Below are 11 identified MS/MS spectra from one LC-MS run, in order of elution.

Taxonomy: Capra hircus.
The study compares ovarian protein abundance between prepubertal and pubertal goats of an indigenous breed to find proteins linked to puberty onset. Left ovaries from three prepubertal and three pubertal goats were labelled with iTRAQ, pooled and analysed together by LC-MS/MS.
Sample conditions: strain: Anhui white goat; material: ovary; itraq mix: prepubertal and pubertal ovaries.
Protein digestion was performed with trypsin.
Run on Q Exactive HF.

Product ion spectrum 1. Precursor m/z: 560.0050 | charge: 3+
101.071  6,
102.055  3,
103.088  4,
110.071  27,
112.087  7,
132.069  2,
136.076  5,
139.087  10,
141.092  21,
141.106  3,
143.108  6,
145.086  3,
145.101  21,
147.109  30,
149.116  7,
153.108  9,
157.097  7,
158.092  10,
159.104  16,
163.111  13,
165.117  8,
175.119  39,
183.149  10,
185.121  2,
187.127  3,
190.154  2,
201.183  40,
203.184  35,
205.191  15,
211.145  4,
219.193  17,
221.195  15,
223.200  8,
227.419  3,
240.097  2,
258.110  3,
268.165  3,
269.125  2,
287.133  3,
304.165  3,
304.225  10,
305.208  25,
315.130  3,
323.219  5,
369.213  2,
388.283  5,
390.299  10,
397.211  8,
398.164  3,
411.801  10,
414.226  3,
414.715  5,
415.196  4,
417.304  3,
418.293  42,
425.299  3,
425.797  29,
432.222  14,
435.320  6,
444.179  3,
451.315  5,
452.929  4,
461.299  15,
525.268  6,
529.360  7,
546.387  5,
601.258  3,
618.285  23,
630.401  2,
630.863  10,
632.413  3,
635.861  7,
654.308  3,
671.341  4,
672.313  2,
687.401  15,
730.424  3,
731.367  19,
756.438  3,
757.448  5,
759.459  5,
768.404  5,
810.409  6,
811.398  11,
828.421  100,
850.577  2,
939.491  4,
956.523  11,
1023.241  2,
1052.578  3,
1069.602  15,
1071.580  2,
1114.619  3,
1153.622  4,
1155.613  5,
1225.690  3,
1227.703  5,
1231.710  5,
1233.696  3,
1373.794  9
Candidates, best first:
* [+304.2054]-LK[+304.2054]PLGEQER [99%]
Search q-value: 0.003
Peak labels: y7 (828.421) | b1 (418.293) | y1 (175.119) | b2 2+ (425.797) | y5 (618.285) | y6 (731.367) | y3 (432.222) | y7-NH3 (811.398) | y8 2+ (630.863) | y1-NH3 (158.092) | a1 (390.299) | int(PLGE) (397.211) | imm(R-NH3) (112.087) | y7-H2O (810.409) | imm(Q) (101.071) | int(PLGEQ) (525.268) | y7 2+ (414.715) | y3-NH3 (415.196) | int(PLGEQE) (654.308) | int(PLG) (268.165) | imm(E) (102.055) | int(GEQ) (315.130) | y2-NH3 (287.133) | y2 (304.165) | y5-NH3 (601.258)

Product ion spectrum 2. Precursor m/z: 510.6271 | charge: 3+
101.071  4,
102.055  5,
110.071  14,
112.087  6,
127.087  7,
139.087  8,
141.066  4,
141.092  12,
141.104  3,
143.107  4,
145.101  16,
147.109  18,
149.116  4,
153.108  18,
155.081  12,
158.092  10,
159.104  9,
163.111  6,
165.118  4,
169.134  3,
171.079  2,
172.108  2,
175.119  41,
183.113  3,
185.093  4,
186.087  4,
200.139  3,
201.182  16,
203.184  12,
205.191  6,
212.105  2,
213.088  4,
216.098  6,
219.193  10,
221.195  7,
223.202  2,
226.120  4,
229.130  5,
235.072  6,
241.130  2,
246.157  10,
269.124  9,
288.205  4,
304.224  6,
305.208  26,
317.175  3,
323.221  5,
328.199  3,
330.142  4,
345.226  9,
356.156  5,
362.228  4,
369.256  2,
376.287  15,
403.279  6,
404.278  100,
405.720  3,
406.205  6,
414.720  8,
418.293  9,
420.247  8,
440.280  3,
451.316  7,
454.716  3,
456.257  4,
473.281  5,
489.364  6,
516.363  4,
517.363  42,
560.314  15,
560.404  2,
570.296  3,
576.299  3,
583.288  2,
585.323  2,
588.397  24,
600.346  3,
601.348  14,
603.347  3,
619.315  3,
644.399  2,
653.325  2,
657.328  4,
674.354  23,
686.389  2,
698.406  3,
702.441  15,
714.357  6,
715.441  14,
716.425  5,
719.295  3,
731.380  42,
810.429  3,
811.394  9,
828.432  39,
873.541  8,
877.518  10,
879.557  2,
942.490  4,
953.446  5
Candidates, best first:
* [+304.2054]-VLANPGNSQVAR [99%]
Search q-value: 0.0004 | From protein: Importin subunit beta-1 (KPNB1, A0A452ENC7)
Peak labels: b1 (404.278) | b2 (517.363) | y7 (731.380) | y1 (175.119) | y8 (828.432) | b3 (588.397) | y6 (674.354) | y5 (560.314) | b4 (702.441) | a1 (376.287) | int(PG) (155.081) | y1-NH3 (158.092) | y2 (246.157) | y8-NH3 (811.394) | int(NPG) (269.124) | y3 (345.226) | y8 2+ (414.720) | int(PG-CO) (127.087) | y8-NH3 2+ (406.205) | y7-NH3 (714.357) | int(SQ) (216.098) | a2 (489.364) | imm(R-NH3) (112.087) | y2-NH3 (229.130) | y4 (473.281) | int(PGNS) (356.156) | imm(Q) (101.071) | y6-NH3 (657.328) | int(AN) (186.087) | y9 (942.490) | y4-NH3 (456.257) | int(NSQ) (330.142) | y8-H2O (810.429) | y8-H2O 2+ (405.720) | y3-NH3 (328.199) | a3 (560.404)

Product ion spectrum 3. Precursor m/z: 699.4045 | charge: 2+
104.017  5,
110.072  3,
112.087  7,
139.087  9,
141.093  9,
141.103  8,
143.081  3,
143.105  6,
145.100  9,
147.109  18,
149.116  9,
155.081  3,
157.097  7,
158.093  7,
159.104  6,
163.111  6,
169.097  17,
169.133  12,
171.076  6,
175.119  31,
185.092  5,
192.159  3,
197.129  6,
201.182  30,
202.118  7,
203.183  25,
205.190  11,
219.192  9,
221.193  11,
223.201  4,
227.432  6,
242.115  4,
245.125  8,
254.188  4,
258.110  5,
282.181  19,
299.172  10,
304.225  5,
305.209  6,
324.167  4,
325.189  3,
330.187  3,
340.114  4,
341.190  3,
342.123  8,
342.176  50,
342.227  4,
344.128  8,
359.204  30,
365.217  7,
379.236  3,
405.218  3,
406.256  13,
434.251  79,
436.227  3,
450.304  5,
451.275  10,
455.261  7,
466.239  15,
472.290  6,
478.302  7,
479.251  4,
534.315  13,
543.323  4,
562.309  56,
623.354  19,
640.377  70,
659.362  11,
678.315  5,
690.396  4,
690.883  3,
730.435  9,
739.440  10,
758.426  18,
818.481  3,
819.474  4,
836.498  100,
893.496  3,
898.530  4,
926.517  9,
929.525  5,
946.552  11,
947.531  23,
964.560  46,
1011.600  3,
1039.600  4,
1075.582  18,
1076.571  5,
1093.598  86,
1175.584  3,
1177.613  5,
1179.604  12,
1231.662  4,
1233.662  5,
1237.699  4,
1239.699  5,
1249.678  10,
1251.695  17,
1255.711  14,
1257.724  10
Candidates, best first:
* [+304.2054]-EQPVPALPSR [99%]
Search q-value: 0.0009
Peak labels: y8 (836.498) | b1 (434.251) | y6 (640.377) | b2 (562.309) | y3-NH3 (342.176) | y9 (964.560) | y1 (175.119) | y3 (359.204) | y9-NH3 (947.531) | y6-NH3 (623.354) | int(PAL) (282.181) | b4 (758.426) | int(PA) (169.097) | a2 (534.315) | a1 (406.256) | int(PV-CO) (169.133) | y9-H2O (946.552) | b3 (659.362) | y7 (739.440) | a4 (730.435) | b6 (926.517) | int(PA-CO) (141.103) | y2-NH3 (245.125) | y4-NH3 (455.261) | imm(R-NH3) (112.087) | int(PVPAL) (478.302) | int(PVPA) (365.217) | y1-NH3 (158.093) | int(PS-CO) (157.097) | y4 (472.290) | int(PV) (197.129) | tag ion (305.209) | int(PS) (185.092) | b7 (1039.600) | prec-H2O 2+ (690.396) | a6 (898.530) | y8-NH3 (819.474) | y5 (543.323) | prec-NH3 2+ (690.883) | y8-H2O (818.481) | y3-H2O (341.190)

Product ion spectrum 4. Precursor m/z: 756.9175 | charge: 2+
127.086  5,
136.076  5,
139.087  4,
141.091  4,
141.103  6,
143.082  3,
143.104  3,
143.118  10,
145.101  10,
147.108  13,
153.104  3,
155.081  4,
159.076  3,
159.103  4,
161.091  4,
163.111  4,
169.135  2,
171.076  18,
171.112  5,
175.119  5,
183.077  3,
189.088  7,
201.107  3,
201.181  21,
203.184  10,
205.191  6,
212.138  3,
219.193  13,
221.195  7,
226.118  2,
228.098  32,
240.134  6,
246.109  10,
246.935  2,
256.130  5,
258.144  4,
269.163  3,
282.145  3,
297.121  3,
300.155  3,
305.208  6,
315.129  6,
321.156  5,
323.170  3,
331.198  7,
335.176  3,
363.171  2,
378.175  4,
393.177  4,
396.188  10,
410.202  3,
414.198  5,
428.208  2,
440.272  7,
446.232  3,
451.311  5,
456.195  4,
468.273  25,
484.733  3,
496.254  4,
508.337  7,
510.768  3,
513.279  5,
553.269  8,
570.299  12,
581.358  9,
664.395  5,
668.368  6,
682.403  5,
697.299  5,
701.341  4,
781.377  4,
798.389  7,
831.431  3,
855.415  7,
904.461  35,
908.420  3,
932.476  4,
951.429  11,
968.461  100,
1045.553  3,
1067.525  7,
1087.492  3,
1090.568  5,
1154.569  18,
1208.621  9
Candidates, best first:
* [+304.2054]-YLTYC[+57.0215]GK[+304.2054] [90%]
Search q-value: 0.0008 | From protein: Growth arrest specific 1 (GAS1, A0A452DUH3)
Peak labels: b1 (468.273) | b2 (581.358) | y2 (508.337) | a1 (440.272) | tag ion (305.208) | y3 (668.368) | y1 (451.311) | b3-H2O (664.395) | b3 (682.403) | imm(Y) (136.076) | y5 (932.476) | y4 (831.431) | y6 (1045.553)

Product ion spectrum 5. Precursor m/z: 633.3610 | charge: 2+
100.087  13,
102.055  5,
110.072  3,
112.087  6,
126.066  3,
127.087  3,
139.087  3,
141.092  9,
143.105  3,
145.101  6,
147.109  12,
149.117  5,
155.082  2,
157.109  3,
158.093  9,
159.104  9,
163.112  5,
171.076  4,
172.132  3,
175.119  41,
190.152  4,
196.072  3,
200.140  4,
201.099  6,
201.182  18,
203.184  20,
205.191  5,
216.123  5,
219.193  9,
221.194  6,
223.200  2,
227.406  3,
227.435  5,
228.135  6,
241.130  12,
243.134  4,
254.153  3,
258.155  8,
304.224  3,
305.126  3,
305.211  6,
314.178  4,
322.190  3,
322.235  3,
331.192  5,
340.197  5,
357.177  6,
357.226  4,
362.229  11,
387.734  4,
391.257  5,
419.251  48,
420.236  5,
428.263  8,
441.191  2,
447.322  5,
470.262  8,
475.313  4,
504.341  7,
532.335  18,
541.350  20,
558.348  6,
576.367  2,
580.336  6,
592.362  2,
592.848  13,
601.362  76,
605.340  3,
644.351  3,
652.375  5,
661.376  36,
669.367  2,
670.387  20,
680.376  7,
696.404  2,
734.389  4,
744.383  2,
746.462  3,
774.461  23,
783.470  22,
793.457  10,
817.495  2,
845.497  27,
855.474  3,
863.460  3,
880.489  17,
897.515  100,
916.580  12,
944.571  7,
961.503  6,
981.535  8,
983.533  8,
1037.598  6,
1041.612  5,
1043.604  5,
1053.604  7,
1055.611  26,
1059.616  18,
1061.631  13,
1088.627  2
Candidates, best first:
* [+304.2054]-NIELAVM[+15.9949]R [99%]
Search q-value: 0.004
Peak labels: prec-CH4SO 2+ (601.362) | b1 (419.251) | y1 (175.119) | b3 (661.376) | b5 (845.497) | b4 (774.461) | y7-CH4SO (783.470) | y6-CH4SO (670.387) | b2 (532.335) | y1-NH3 (158.093) | y2-CH4SO (258.155) | b6 (944.571) | a2 (504.341) | imm(R-NH3) (112.087) | tag ion (305.211) | a1 (391.257) | imm(E) (102.055) | y6 (734.389) | a4 (746.462) | y5 (605.340) | b3-NH3 (644.351) | y2-NH3 (305.126)

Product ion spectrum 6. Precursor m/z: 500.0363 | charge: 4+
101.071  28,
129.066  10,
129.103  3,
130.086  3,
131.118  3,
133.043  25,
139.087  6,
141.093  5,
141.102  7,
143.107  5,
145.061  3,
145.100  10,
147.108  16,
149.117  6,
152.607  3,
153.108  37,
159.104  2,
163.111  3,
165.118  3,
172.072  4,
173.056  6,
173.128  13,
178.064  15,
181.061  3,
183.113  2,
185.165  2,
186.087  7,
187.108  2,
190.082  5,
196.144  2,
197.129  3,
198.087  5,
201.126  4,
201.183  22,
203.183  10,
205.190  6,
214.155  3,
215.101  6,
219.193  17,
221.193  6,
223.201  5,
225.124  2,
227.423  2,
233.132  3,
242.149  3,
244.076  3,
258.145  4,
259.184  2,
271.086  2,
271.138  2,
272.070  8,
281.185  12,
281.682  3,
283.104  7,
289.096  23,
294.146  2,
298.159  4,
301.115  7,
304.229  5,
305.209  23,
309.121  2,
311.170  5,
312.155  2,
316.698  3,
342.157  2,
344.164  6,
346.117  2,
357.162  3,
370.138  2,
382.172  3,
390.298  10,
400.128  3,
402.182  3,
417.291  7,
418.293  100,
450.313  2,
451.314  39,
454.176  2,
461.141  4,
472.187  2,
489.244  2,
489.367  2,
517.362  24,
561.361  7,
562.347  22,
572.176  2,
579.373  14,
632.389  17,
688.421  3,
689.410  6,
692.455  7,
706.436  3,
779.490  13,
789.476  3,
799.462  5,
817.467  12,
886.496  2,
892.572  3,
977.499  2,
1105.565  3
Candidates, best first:
* [+304.2054]-LVDGQC[+57.0215]QISLQK[+304.2054] [99%]
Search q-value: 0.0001
Peak labels: b1 (418.293) | y1 (451.314) | imm(Q) (101.071) | imm(C(cam)) (133.043) | b2 (517.362) | tag ion (305.209) | y2-NH3 (562.347) | b3 (632.389) | y2 (579.373) | y4 (779.490) | b5 (817.467) | a1 (390.298) | y3 (692.455) | y2-H2O (561.361) | b4 (689.410) | b5-H2O (799.462) | int(DGQC[+57.0215]) (461.141) | y5 (892.572) | b7 (1105.565) | a5 (789.476) | a2 (489.367) | int(GQC[+57.0215]) (346.117) | b6 (977.499)

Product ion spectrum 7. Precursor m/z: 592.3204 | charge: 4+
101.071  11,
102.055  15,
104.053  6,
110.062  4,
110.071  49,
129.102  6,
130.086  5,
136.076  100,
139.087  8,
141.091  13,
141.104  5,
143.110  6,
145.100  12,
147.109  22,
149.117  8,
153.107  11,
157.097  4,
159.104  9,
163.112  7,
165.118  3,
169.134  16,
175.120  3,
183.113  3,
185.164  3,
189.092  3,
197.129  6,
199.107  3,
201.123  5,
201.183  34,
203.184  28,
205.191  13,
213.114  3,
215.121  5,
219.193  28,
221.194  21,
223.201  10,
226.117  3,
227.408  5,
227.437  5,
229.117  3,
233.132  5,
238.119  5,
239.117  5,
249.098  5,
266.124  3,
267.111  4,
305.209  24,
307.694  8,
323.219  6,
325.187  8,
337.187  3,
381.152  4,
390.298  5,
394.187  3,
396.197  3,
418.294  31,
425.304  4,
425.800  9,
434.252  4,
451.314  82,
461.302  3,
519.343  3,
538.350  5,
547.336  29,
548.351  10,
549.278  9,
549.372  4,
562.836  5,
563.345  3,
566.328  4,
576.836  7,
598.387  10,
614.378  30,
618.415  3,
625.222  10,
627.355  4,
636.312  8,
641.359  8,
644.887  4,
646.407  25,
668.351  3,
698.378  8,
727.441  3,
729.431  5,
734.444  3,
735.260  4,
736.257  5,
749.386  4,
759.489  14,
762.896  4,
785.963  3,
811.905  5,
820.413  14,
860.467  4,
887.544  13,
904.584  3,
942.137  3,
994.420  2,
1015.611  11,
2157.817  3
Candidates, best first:
* [+304.2054]-IEVLQQHENEDIYK[+304.2054] [99%]
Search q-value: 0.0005
Peak labels: imm(Y) (136.076) | y1 (451.314) | imm(H) (110.071) | b1 (418.294) | y2 (614.378) | b2 (547.336) | b3 (646.407) | imm(E) (102.055) | b11 2+ (820.413) | b4 (759.489) | b5 (887.544) | b6 (1015.611) | imm(Q) (101.071) | y2 2+ (307.694) | b8 2+ (641.359) | b9 2+ (698.378) | b7 2+ (576.836) | b11-NH3 2+ (811.905) | int(EV-CO) (201.123) | a1 (390.298) | int(HEN) (381.152) | b10 2+ (762.896) | int(QH) (266.124) | int(EV) (229.117) | a2 (519.343) | a3 (618.415)

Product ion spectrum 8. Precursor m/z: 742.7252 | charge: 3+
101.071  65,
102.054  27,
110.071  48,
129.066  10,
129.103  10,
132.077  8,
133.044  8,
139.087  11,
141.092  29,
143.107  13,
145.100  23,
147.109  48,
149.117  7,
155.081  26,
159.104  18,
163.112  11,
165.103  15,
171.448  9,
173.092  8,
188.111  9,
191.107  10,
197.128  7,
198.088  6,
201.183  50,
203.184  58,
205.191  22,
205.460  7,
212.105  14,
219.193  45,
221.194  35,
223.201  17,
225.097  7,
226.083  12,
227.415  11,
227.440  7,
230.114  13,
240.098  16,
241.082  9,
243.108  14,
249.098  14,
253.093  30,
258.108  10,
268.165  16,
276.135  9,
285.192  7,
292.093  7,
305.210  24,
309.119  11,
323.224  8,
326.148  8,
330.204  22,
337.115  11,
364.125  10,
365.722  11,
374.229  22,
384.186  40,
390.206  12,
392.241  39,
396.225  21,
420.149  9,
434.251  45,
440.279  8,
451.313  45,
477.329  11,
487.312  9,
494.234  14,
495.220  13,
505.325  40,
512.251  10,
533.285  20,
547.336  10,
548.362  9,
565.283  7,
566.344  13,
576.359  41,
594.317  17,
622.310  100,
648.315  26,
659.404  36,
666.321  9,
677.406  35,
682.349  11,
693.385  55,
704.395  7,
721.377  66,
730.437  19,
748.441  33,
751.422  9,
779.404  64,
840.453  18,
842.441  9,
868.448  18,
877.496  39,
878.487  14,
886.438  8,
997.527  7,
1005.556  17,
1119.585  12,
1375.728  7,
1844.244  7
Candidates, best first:
* [+304.2054]-SIATAEQNQTVPGIQHDL [99%]
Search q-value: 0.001
Peak labels: imm(Q) (101.071) | y7 (779.404) | imm(H) (110.071) | b3 (576.359) | y3 (384.186) | b2 (505.325) | b6 (877.496) | b1 (392.241) | b4-H2O (659.404) | b4 (677.406) | b5 (748.441) | imm(E) (102.054) | tag ion (305.210) | int(PGIQ) (396.225) | int(PGIQH) (533.285) | b5-H2O (730.437) | b7 (1005.556) | int(PGI) (268.165) | y8 (878.487) | y4-H2O (494.234) | y4-NH3 (495.220) | b8 (1119.585) | y7 2+ (390.206) | a2 (477.329) | y6 (682.349) | y4 (512.251) | b2-H2O (487.312) | a3 (548.362)

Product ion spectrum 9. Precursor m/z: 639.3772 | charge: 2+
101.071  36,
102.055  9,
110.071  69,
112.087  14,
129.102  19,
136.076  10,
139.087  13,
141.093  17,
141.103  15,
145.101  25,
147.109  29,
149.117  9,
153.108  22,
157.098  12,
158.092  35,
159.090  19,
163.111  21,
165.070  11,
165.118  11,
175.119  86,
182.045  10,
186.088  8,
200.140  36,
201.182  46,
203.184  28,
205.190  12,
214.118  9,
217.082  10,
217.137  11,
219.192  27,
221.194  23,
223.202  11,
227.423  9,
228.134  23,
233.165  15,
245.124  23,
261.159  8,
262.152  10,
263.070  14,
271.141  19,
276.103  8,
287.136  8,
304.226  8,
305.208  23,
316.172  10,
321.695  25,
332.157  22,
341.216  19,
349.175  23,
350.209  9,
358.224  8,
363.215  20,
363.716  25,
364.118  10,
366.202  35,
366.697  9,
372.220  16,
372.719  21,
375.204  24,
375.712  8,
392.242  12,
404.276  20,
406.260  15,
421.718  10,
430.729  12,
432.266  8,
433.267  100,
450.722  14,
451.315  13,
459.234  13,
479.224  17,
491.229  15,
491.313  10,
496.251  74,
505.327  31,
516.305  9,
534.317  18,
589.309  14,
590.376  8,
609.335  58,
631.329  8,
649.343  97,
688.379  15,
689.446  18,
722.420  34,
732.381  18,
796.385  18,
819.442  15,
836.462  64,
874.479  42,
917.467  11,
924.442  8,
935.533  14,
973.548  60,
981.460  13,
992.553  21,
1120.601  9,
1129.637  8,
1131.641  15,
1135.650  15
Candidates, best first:
* [+304.2054]-VSVVWVER [90%]
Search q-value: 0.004
Peak labels: y1 (175.119) | y7 (874.479) | y1-NH3 (158.092) | b1 (404.276) | imm(W) (159.090) | b4 (689.446) | y5 (688.379) | y4 (589.309) | imm(R-NH3) (112.087) | b2 (491.313) | imm(E) (102.055) | y2-NH3 (287.136) | b3 (590.376)
Probably co-isolated: [+304.2054]-QTDM[+15.9949]QGVNLLFSSR (3+), giving y2 (262.152) | y4 (496.251) | b2 (534.317) | y5 (609.335) | b3 (649.343) | y6 (722.420) | b4 (796.385) | y7 (836.462) | b5 (924.442) | y8 (935.533) | b6 (981.460) | y9 (992.553)

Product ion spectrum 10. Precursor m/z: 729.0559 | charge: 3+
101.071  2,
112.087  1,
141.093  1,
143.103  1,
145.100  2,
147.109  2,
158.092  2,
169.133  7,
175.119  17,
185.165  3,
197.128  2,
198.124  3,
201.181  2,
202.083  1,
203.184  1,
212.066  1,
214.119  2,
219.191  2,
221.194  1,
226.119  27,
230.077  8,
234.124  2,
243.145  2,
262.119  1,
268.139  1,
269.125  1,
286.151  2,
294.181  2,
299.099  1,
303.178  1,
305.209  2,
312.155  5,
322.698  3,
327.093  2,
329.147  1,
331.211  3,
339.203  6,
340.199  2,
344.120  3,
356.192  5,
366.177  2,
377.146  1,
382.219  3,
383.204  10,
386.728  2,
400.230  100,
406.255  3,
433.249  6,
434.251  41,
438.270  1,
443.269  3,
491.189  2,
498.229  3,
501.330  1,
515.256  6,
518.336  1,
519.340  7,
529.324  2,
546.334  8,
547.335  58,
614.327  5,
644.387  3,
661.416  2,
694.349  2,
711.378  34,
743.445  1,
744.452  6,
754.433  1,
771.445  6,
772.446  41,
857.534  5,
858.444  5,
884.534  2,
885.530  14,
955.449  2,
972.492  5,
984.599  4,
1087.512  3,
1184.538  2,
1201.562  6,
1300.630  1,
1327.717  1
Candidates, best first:
* [+304.2054]-ELPQLVNDNFPVDPQR [99%]
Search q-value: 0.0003
Peak labels: y3 (400.230) | b2 (547.335) | b1 (434.251) | b4 (772.446) | y6 (711.378) | int(PQ) (226.119) | y1 (175.119) | b5 (885.530) | y3-NH3 (383.204) | int(ND) (230.077) | a2 (519.340) | int(PV-CO) (169.133) | a4 (744.452) | y4 (515.256) | int(LPQ) (339.203) | y10 (1201.562) | a5 (857.534) | int(PVD) (312.155) | y5 (614.327) | y8 (972.492) | y7 (858.444) | y6 2+ (356.192) | b6 (984.599) | int(NDN) (344.120) | y3-H2O (382.219) | int(PQ-CO) (198.124) | b3 (644.387) | a1 (406.255) | y4-NH3 (498.229) | y9 (1087.512) | imm(Q) (101.071) | y2-NH3 (286.151) | y6-NH3 (694.349) | b2-H2O (529.324) | int(PV) (197.128) | y10-NH3 (1184.538) | int(NDNF) (491.189) | int(NF-CO) (234.124) | y8-NH3 (955.449) | int(VN) (214.119) | y1-NH3 (158.092) | int(VND) (329.147) | int(PQLV) (438.270) | y11 (1300.630) | y2 (303.178) | b9 (1327.717) | imm(R-NH3) (112.087) | int(ND-CO) (202.083) | int(NF) (262.119) | b4-H2O (754.433) | int(DNF) (377.146)

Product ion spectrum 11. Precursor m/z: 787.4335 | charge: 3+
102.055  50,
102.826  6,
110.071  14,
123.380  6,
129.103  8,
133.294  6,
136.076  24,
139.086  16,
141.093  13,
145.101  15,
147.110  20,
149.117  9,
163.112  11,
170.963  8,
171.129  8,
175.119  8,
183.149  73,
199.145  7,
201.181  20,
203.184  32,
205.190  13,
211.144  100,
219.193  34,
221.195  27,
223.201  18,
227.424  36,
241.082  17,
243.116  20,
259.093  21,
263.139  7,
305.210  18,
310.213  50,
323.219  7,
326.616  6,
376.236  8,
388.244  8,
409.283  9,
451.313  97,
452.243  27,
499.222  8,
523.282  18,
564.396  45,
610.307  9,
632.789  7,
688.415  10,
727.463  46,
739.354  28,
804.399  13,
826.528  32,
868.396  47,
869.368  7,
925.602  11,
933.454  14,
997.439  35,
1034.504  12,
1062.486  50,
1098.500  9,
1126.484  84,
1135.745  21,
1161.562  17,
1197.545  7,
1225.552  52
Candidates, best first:
* [+304.2054]-M[+15.9949]ASEEEEVPLVVYLK[+304.2054] [99%]
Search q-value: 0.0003
Peak labels: y1 (451.313) | b7 (1126.484) | b8 (1225.552) | int(VPL) (310.213) | imm(E) (102.055) | b7-CH4SO (1062.486) | b5 (868.396) | y3 (727.463) | y2 (564.396) | b6 (997.439) | y4 (826.528) | b4 (739.354) | b1 (452.243) | imm(Y) (136.076) | y7 (1135.745) | b2 (523.282) | tag ion (305.210) | b5-CH4SO (804.399) | y5 (925.602) | b3 (610.307)